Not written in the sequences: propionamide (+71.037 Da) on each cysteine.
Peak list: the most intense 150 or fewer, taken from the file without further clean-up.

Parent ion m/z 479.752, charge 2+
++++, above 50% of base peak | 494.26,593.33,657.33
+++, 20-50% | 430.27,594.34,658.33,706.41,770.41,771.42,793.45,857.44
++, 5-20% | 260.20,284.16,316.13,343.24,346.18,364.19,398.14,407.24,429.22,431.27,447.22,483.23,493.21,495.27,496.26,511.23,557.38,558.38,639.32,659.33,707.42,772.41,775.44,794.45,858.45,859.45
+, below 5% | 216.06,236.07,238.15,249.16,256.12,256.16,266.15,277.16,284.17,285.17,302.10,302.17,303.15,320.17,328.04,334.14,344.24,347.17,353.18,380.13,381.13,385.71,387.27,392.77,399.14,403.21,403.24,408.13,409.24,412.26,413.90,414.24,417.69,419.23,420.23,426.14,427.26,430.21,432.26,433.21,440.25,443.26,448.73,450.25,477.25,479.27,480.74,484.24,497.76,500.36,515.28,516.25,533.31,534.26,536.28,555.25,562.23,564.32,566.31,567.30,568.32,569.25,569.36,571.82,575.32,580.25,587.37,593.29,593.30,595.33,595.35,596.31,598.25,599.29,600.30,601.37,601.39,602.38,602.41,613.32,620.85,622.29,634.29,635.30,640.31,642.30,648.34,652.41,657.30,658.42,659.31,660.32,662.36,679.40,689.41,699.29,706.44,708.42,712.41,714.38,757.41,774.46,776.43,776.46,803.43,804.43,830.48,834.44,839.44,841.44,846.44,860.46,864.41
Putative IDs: {"TSLYSM[Oxidation]IK": 0.99}
Calculated monoisotopic mass: 957.4841 Da
Share of listed intensity explained: 70%
Bonds covered: 6 of 7
Neutral mass: 957.489 Da
Order not shown by the fragments: I7-K8
Interpreted peaks: internal LY-CO at 249.16, y2 at 260.20, internal LY at 277.16, b3-H2O at 284.16, b3 at 302.17, internal YSM[Oxidation]-H2O at 380.13, internal YSM[Oxidation]-H2O isotope at 381.13, y6^2+ at 385.71, internal YSM[Oxidation] at 398.14, internal YSM[Oxidation] isotope at 399.14, y3 at 407.24, y7-H2O^2+ at 420.23, y4-CH4SO at 430.27, y4-CH4SO isotope at 431.27, b4-H2O at 447.22, y4 at 494.26, y4 isotope at 495.27, internal LYSM[Oxidation] at 511.23, b5-H2O at 534.26, y5-CH4SO at 593.33, y5-CH4SO isotope at 594.34, b6-CH4SO at 635.30, y5-H2O at 639.32, y5 at 657.33, y5 isotope at 658.33, y5 2nd isotope at 659.33, y6-CH4SO at 706.41, y6-CH4SO isotope at 707.42, y6-CH4SO 2nd isotope at 708.42, y6 at 770.41, y6 isotope at 771.42, y6 2nd isotope at 772.41, y7-CH4SO at 793.45, y7-CH4SO isotope at 794.45, y7 at 857.44, y7 isotope at 858.45, y7 2nd isotope at 859.45, y7 3rd isotope at 860.46

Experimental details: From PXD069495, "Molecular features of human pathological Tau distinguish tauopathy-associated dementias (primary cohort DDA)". The sample was prepared from Homo sapiens. Recorded for this sample: material: cerebral cortex; clinical group: Alzheimer disease; extract: sarkosyl-insoluble fraction. The protease here was trypsin. Acquisition was done on timsTOF Pro.